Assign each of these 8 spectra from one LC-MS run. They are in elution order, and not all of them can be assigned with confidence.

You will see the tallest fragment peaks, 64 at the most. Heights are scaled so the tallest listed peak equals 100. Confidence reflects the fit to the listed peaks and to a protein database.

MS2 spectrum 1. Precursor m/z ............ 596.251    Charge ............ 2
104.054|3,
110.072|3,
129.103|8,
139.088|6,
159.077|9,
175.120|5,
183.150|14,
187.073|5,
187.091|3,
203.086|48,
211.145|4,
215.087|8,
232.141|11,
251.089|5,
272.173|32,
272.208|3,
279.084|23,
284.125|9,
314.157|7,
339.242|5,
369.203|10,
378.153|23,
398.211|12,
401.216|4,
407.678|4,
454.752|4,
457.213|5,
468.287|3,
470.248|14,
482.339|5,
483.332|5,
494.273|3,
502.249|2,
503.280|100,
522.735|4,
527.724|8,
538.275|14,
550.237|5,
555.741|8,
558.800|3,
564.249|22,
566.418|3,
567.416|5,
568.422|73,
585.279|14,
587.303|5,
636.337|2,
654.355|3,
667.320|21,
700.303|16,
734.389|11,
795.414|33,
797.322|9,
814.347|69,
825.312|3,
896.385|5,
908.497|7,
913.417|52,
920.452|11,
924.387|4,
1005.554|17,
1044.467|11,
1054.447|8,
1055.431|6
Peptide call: M(+15.99)MVNDDTHGR
Confidence in the match: very likely
Peaks accounted for: 104.054 imm. M, 110.072 imm. H, 175.120 y1, 215.087 b2-CH4SO, 232.141 y2, 251.089 a2, 279.084 b2, 314.157 b3-CH4SO, 369.203 y3, 378.153 b3, 407.678 y7 2+, 457.213 y8 2+, 470.248 y4, 522.735 y9 2+, 564.249 prec-CH4SO 2+, 585.279 y5, 700.303 y6, 797.322 y7-NH3, 814.347 y7, 896.385 y8-NH3, 913.417 y8, 1044.467 y9

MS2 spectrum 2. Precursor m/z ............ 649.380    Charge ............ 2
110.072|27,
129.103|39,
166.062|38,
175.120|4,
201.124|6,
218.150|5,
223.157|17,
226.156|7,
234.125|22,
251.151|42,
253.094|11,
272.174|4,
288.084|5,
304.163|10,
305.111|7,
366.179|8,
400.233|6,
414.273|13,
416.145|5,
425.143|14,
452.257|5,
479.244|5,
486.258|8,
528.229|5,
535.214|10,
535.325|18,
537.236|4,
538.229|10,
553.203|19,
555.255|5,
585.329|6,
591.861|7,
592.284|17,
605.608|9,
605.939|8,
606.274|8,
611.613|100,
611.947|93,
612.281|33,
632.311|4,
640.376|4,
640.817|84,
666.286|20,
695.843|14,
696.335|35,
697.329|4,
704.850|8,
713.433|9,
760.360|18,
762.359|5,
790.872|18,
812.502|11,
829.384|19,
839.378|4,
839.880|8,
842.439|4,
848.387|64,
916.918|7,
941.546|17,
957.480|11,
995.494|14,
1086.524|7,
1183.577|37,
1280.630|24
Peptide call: DLKEVNGKPVAK
Confidence in the match: very likely
Peaks accounted for: 129.103 y1-H2O, 201.124 a2, 218.150 y2, 414.273 y4, 486.258 b4, 535.325 y10 2+, 585.329 b5, 591.861 y11 2+, 640.376 prec-H2O 2+, 713.433 y7, 812.502 y8, 941.546 y9

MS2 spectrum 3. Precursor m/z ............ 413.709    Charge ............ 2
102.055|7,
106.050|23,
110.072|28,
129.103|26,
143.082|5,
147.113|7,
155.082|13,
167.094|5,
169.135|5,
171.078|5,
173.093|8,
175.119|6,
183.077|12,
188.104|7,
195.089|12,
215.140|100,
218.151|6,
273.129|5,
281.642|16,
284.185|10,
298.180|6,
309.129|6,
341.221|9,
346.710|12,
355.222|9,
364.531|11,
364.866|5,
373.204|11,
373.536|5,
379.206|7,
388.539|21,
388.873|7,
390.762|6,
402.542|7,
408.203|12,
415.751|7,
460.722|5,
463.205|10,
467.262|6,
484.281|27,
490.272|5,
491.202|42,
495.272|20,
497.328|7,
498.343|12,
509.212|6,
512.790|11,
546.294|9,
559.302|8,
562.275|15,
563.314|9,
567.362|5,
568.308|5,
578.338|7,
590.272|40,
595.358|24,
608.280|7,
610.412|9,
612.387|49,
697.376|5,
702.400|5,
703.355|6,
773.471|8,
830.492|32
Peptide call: EAGNHVIS
Confidence in the match: very likely
Peaks accounted for: 102.055 a1, 106.050 y1, 110.072 imm. H, 173.093 a2, 183.077 b2-H2O, 309.129 int(GNH), 491.202 b5-H2O, 509.212 b5, 590.272 b6-H2O, 608.280 b6, 697.376 y7, 703.355 b7-H2O

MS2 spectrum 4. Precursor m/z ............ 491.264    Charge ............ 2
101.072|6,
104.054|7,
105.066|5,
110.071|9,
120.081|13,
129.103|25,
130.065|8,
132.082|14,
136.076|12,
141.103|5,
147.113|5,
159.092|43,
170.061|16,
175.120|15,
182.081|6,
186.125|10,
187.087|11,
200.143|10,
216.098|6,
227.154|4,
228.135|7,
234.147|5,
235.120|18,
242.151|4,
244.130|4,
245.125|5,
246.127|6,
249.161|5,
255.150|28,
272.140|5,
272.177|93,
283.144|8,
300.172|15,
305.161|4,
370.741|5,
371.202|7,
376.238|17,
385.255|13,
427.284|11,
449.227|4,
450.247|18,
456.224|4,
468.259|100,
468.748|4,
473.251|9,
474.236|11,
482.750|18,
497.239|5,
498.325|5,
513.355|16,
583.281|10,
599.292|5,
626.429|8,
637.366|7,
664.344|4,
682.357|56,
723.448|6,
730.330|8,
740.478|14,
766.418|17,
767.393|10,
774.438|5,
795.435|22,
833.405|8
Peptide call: WIVDPHSK
Confidence in the match: near certain
Peaks accounted for: 110.071 imm. H, 129.103 y1-H2O, 147.113 y1, 159.092 imm. W, 234.147 y2, 235.120 int(PH), 272.177 a2, 283.144 y5-H2O 2+, 300.172 b2, 371.202 y3, 450.247 y4-H2O, 468.259 y4, 482.750 prec-NH3 2+, 583.281 y5, 664.344 y6-H2O, 682.357 y6, 795.435 y7

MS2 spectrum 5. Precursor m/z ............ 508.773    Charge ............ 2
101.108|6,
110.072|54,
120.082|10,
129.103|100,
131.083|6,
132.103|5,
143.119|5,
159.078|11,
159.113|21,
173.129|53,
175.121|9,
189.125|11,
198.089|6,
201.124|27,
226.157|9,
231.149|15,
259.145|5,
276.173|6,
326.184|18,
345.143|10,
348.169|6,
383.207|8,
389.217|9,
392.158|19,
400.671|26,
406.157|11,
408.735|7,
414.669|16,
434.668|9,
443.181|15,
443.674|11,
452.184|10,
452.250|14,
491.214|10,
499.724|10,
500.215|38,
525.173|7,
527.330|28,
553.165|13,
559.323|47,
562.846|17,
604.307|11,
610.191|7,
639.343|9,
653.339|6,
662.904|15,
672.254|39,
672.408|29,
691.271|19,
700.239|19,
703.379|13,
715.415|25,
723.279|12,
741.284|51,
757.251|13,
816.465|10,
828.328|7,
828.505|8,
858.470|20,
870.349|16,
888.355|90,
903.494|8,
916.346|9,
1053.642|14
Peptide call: ASGEIGIVDR
Confidence in the match: likely
Peaks accounted for: 131.083 a2, 159.078 b2, 175.121 y1, 198.089 b3-H2O, 345.143 b4, 389.217 y3, 559.323 y5, 672.408 y6, 858.470 y8

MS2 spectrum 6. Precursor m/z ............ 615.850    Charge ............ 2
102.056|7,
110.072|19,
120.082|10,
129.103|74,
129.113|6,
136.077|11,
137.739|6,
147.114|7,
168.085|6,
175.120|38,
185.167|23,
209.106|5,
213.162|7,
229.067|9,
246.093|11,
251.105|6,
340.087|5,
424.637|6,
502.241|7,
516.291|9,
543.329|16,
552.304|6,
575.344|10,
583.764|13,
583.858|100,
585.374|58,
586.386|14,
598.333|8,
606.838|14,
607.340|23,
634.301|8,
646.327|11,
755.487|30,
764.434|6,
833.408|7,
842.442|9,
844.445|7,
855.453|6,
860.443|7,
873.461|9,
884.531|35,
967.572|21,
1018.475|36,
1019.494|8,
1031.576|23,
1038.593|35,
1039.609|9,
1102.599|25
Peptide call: KAM(+15.99)EGLPVTIR
Confidence in the match: near certain
Peaks accounted for: 102.056 imm. E, 129.113 imm. R, 175.120 y1, 516.291 y9 2+, 585.374 y5, 606.838 prec-H2O 2+, 607.340 prec-NH3 2+, 646.327 b6, 755.487 y7, 842.442 b8, 884.531 y8, 1031.576 y9, 1038.593 b10-H2O, 1102.599 y10

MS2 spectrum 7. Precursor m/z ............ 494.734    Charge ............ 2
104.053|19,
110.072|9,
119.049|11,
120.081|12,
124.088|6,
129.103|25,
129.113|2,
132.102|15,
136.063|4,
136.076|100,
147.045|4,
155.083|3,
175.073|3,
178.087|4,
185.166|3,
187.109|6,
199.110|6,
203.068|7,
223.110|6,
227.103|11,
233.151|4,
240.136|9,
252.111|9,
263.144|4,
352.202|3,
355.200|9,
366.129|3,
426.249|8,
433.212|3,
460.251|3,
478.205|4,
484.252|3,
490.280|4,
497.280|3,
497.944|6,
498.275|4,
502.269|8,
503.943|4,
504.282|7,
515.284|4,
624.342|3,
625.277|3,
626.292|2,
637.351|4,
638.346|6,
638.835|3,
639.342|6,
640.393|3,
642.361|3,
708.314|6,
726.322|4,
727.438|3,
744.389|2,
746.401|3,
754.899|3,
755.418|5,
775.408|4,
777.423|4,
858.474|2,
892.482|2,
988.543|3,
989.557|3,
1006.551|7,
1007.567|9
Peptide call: HNPEFTML
Confidence in the match: likely
Peaks accounted for: 104.053 imm. M, 110.072 imm. H, 120.081 imm. F, 132.102 y1, 252.111 b2, 263.144 y2, 478.205 b4, 625.277 b5, 708.314 b6-H2O, 726.322 b6

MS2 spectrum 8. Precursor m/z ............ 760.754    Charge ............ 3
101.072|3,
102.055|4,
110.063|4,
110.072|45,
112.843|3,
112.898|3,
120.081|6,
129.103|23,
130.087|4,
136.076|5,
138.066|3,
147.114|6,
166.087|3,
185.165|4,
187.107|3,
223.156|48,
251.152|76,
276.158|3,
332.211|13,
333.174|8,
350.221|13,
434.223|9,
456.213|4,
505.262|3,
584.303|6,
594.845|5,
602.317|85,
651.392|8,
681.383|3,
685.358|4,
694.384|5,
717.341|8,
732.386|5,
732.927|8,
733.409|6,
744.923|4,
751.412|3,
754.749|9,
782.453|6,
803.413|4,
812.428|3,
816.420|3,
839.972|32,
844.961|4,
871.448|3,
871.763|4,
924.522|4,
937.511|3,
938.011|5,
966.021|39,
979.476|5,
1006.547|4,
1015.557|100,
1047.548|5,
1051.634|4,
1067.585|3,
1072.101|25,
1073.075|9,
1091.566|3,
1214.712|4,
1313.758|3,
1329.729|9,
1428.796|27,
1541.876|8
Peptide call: HLVGGQVVERLLYVDPATGEK
Confidence in the match: near certain
Peaks accounted for: 101.072 imm. Q, 102.055 imm. E, 110.072 imm. H, 129.103 y1-H2O, 130.087 y1-NH3, 136.076 imm. Y, 147.114 y1, 223.156 a2, 251.152 b2, 276.158 y2, 332.211 b3-H2O, 333.174 y3, 350.221 b3, 434.223 y4, 456.213 int(PATGE), 505.262 y5, 584.303 y6-H2O, 594.845 b11 2+, 602.317 y6, 651.392 b12 2+, 681.383 y12 2+, 717.341 y7, 732.927 b13 2+, 754.749 prec-H2O 3+, 782.453 b14 2+, 816.420 y8, 839.972 b15 2+, 844.961 y15 2+, 937.511 y17 2+, 938.011 y17 2+ 13C, 966.021 y18 2+, 979.476 y9, 1006.547 y19-H2O 2+, 1015.557 y19 2+, 1067.585 b20 2+, 1072.101 y20 2+

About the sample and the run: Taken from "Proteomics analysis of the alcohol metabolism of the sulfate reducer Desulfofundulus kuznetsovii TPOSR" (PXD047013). Material from Desulfofundulus sp. TPOSR was analysed. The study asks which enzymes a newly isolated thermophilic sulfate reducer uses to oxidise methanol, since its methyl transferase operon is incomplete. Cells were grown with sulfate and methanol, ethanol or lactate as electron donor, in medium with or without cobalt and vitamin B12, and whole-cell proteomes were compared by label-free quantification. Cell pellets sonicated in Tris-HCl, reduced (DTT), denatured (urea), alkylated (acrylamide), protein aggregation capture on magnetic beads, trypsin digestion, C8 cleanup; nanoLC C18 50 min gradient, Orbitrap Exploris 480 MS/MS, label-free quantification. The protease used was trypsin. Instrument: Orbitrap Exploris 480; fragmentation: HCD.